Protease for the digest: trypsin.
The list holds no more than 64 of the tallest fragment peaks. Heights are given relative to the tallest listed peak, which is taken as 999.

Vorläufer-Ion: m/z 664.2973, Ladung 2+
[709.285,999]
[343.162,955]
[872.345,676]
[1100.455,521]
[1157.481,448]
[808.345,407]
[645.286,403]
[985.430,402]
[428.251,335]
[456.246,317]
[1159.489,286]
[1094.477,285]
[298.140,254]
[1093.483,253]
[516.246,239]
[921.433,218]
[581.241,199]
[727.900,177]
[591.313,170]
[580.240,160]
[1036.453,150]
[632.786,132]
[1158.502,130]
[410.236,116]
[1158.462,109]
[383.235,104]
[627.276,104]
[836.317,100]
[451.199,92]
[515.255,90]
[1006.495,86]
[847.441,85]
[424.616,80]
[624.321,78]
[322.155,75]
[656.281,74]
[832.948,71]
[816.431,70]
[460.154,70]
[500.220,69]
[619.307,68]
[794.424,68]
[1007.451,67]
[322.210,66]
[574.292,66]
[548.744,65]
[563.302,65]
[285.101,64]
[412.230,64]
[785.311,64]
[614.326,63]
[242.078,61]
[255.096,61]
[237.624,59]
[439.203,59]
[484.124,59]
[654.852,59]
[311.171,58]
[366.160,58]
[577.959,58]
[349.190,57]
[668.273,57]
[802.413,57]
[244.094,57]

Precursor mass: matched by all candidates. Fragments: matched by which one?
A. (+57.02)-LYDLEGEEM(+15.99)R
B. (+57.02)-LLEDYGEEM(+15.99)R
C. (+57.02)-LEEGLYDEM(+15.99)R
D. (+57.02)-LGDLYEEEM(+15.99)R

D

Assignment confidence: 85%
Annotated peaks:
709.285: y5
343.162: b3
872.345: y6
1100.455: y8
1157.481: y9
808.345: y6-CH4SO
645.286: y5-CH4SO
985.430: y7
428.251: a4
456.246: b4
1094.477: y9-CH4SO isotope
1093.483: y9-CH4SO
516.246: y4-CH4SO
921.433: y7-CH4SO
591.313: a5
580.240: y4
1036.453: y8-CH4SO
451.199: y3
322.155: y2
619.307: b5